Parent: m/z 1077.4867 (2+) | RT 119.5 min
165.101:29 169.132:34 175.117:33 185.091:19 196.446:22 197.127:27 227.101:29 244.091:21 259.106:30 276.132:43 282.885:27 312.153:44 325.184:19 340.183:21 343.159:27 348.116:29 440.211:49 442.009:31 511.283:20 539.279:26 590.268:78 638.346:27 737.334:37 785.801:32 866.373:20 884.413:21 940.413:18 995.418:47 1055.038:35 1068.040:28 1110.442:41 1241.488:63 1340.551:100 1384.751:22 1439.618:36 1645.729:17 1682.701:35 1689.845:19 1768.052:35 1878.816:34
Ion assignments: 169.132: internal PV-CO; 175.117: y1; 197.127: internal PV; 244.091: internal DQ; 259.106: b2-NH3; 276.132: b2; 312.153: internal PVD; 325.184: internal QPV; 343.159: internal VDQ; 440.211: internal QPVD; 539.279: internal PVDQV; 590.268: y5; 638.346: internal PVDQVV; 737.334: y6; 866.373: y7; 995.418: y8; 1110.442: y9; 1241.488: y10; 1340.551: y11; 1439.618: y12; 1682.701: y14; 1878.816: y16
Interpretation: FQPVDQVVMDEEFPAC[Carbamidomethyl]SR, 99%
Modified residues: carbamidomethylation on C16
Precursor mass error: +1.4 ppm
Explained intensity: 66%
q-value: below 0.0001
Source protein: Ribonuclease H2 subunit B (RNASEH2B, A0A671V1E3)
Protein positions: 109-126
Species: Sparus aurata
Precursor neutral mass: 2152.959 Da

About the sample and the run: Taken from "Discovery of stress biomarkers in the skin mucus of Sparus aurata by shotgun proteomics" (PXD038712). The sample was sourced from Sparus aurata. The sample: material: skin mucus; treatment: repeated net-handling. The digesting enzyme was trypsin. MS/MS acquired on Q Exactive.